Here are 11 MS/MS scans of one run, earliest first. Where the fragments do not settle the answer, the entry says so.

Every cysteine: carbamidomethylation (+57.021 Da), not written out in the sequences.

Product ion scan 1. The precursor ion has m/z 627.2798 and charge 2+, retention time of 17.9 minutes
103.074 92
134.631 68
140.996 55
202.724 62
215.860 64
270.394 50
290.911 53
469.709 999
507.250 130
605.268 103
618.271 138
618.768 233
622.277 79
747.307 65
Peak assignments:
507.250	y5
622.277	y6
469.709	y8++
747.307	b6
618.271	prec-H2O++
618.768	prec-NH3++
Candidate: VTDCRDTGSSR
P(correct): 0.90
Modifications: only the fixed ones; Bonds covered: 3 of 10; Taxon: Homo sapiens

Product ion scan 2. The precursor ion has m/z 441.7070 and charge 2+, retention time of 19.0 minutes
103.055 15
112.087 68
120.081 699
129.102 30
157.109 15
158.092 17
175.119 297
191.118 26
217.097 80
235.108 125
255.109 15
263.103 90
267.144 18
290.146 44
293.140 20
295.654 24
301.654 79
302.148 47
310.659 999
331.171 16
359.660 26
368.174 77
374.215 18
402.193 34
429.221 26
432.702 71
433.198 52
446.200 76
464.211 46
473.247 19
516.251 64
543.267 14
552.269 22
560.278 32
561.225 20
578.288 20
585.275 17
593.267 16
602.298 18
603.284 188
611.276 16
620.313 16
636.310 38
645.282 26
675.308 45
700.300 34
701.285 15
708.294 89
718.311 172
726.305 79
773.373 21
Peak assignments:
175.119	y1
290.146	y2
267.144	y4++
620.313	y5
310.659	y5++
368.174	y6++
263.103	b2
593.267	b5
708.294	b6
157.109	y1-H2O
158.092	y1-NH3
429.221	y3-NH3
516.251	y4-NH3
602.298	y5-H2O
603.284	y5-NH3
301.654	y5-H2O++
302.148	y5-NH3++
718.311	y6-NH3
359.660	y6-NH3++
235.108	a2
432.702	prec-H2O++
433.198	prec-NH3++
331.171	internal SSR
446.200	internal DSSR
112.087	imm. R-NH3
120.081	imm. F
Candidate: FDSSRDR
P(correct): 0.95
Modifications: none; Bonds covered: 5 of 6

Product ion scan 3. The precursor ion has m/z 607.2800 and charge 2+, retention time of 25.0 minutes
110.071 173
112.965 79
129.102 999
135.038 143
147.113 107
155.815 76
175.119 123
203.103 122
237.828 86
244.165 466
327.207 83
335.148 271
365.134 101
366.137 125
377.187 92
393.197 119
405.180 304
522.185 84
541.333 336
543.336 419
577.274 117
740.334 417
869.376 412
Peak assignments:
175.119	y1
335.148	y2
577.274	y4
740.334	y5
869.376	y6
Candidate: ESKEYLECR
P(correct): 0.99
Modifications: only the fixed ones; Bonds covered: 5 of 8; Taxon: Homo sapiens

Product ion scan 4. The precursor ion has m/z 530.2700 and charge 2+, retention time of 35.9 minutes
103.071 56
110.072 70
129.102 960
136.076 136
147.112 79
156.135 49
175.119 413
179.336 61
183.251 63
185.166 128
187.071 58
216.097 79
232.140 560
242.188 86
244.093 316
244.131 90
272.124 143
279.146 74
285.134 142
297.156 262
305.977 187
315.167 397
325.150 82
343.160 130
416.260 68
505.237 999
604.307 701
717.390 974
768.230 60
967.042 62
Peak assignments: -
Candidate: no confident match

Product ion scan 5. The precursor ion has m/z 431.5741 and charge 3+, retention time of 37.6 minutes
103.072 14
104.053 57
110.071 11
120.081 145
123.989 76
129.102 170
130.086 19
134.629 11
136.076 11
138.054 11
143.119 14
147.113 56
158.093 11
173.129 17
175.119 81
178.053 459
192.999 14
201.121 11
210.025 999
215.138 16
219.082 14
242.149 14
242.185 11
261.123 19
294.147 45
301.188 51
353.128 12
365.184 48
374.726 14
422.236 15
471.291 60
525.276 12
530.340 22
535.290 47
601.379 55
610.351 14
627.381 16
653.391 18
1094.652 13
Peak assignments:
147.113	y1
294.147	y2
365.184	y3
535.290	y5
242.185	b2
627.381	b6
129.102	y1-H2O
130.086	y1-NH3
301.188	y3-CH4SO
471.291	y5-CH4SO
610.351	b6-NH3
104.053	imm. M
Candidate: LKITGNMGLAM(ox)K
P(correct): 0.90
Modifications: oxidation on M11; Bonds covered: 6 of 11; Taxon: Homo sapiens

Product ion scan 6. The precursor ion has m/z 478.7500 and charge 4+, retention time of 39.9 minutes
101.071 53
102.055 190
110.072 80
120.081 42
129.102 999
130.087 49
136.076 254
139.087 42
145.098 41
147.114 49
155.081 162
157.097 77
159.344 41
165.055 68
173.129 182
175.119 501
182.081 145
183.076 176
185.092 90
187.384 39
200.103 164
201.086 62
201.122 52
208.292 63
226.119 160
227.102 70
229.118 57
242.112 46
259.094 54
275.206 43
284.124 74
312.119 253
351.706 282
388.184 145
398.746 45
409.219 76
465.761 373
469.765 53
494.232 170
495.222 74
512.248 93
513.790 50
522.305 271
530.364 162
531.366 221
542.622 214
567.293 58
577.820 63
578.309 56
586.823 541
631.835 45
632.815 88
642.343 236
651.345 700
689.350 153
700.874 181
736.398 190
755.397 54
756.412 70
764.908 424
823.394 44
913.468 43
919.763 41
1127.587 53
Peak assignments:
175.119	y1
351.706	y5++
409.219	y6++
465.761	y7++
522.305	y8++
586.823	y9++
651.345	y10++
700.874	y11++
736.398	y12++
764.908	y13++
542.622	y14+++
200.103	b2
512.248	b6
513.790	y8-NH3++
577.820	y9-H2O++
578.309	y9-NH3++
642.343	y10-H2O++
183.076	b2-NH3
494.232	b6-H2O
495.222	b6-NH3
155.081	internal PG
157.097	internal SP-CO
185.092	internal SP
201.122	internal VE-CO
226.119	internal PGA
229.118	internal VE
242.112	internal SPG
259.094	internal EE
101.071	imm. Q
102.055	imm. E
Candidate: AQSPGAVEEILDRENKR
P(correct): 0.90
Modifications: none; Bonds covered: 12 of 16; Taxon: Homo sapiens

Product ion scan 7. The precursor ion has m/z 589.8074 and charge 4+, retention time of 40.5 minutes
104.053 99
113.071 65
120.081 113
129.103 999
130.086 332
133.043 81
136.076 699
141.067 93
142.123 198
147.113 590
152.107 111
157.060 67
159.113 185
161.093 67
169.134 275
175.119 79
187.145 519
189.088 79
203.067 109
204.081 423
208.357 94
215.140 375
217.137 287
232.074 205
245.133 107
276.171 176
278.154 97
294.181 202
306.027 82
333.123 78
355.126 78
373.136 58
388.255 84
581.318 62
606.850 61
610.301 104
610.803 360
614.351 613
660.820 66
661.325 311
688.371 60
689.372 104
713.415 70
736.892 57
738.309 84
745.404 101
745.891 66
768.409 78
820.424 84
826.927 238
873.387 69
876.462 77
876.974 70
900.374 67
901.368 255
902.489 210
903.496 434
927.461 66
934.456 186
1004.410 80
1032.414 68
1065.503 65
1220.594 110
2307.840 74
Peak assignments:
147.113	y1
388.255	y3
614.351	y5
713.415	y6
745.404	y13++
826.927	y14++
876.462	y15++
215.140	b2
129.103	y1-H2O
130.086	y1-NH3
736.892	y13-NH3++
187.145	a2
136.076	imm. Y
Candidate: LTSDSTVYDYAGKNKVPELQK
P(correct): 0.90
Modifications: none; Bonds covered: 8 of 20; Taxon: Homo sapiens

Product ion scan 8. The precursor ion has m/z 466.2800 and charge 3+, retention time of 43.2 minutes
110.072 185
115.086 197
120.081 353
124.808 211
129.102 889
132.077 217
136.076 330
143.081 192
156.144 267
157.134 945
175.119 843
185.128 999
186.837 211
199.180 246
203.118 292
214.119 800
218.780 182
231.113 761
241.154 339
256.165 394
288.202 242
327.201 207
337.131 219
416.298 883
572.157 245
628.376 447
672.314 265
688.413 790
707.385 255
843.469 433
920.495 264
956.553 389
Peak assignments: -
Candidate: none found

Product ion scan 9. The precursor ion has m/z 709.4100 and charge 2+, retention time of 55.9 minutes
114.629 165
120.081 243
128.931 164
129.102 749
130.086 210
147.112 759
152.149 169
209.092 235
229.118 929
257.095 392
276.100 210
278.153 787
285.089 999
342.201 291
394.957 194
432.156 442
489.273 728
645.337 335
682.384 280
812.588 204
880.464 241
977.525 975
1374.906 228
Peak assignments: -
Candidate: none found

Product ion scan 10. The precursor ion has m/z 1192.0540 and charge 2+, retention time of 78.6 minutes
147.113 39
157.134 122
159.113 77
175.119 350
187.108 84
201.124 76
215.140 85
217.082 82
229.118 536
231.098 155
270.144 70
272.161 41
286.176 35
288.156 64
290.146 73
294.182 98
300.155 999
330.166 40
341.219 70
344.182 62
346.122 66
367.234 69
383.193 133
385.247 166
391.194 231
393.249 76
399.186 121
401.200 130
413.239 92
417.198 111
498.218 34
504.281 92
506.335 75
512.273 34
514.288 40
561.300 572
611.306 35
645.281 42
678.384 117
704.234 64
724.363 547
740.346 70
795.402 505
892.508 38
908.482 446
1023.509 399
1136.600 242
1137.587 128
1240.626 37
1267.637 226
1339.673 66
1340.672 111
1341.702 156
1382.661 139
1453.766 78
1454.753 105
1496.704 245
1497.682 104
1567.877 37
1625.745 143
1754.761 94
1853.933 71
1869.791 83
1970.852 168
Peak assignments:
175.119	y1
290.146	y2
391.194	y3
504.281	y4
561.300	y5
724.363	y6
795.402	y7
908.482	y8
1023.509	y9
1136.600	y10
1267.637	y11
1382.661	y12
1496.704	y13
1625.745	y14
1970.852	y17
229.118	b2
300.155	b3
413.239	b4
514.288	b5
611.306	b6-H2O
740.346	b7-H2O
201.124	a2
272.161	a3
385.247	a4
215.140	internal IT
217.082	internal TD
286.176	internal AIT
330.166	internal ITD
346.122	internal TDE
401.200	internal DAIT
Candidate: LDAITDEENDMLDLAYGLTDR
P(correct): 0.99
Modifications: none; Bonds covered: 18 of 20; Taxon: Homo sapiens

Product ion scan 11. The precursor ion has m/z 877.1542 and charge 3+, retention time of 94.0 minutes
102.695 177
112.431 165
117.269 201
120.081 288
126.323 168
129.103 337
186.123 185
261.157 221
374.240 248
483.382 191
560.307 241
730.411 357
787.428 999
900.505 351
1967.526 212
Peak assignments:
261.157	y2
374.240	y3
560.307	y5
730.411	y7
787.428	y8
900.505	y9
186.123	b2
129.103	y1-H2O
120.081	imm. F
Candidate: GKLIAVIGDEDTVTGFLLGGIGELNK
P(correct): 0.90
Modifications: none; Bonds covered: 7 of 25; Taxon: Homo sapiens

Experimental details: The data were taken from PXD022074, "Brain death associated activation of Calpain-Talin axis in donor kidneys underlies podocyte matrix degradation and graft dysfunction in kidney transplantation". organism=Homo sapiens. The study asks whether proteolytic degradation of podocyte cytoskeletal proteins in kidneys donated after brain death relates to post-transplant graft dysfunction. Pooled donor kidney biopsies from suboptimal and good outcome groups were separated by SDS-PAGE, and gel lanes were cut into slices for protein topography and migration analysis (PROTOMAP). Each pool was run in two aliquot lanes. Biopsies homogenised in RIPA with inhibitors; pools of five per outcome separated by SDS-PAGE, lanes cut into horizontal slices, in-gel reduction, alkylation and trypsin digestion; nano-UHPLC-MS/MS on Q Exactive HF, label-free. The enzyme used for digestion was trypsin. Data were collected on Q Exactive HF.